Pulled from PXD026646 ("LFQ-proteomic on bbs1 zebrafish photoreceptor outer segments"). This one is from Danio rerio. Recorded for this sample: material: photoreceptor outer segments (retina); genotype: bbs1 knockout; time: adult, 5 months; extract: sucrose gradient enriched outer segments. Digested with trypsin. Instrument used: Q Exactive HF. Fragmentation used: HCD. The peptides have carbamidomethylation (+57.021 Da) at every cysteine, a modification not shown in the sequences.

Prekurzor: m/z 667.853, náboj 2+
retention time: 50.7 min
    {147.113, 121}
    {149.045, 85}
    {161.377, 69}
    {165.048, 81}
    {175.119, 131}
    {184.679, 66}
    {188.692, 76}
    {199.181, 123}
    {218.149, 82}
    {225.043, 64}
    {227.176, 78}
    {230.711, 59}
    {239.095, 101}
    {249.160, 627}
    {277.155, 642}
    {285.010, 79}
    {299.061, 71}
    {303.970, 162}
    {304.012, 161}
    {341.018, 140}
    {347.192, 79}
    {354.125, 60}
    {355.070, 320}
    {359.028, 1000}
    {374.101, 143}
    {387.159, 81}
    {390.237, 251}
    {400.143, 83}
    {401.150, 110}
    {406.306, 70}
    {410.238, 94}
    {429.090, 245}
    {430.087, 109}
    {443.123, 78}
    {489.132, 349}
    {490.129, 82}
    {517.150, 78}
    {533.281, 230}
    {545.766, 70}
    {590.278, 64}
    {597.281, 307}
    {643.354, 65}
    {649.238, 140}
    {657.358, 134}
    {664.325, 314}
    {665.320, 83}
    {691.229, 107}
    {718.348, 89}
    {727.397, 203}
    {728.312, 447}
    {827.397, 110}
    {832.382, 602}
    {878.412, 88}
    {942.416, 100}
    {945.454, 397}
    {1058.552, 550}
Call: YLLINQNEEAK
Confidence: 99%
Modified residues: none
Calculated monoisotopic mass: 1333.6878 Da
Share of listed intensity explained: 34%
Bond coverage: 8 of 10
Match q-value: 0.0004
Organism: Danio rerio
Neutral mass: 1333.691 Da
Stretches of unproven order: Y1-L2, N7-E8
Marked peaks: 147.113: y1; 218.149: y2; 249.160: a2; 277.155: b2; 347.192: y3; 390.237: b3; 590.278: y5; 718.348: y6; 832.382: y7; 945.454: y8; 1058.552: y9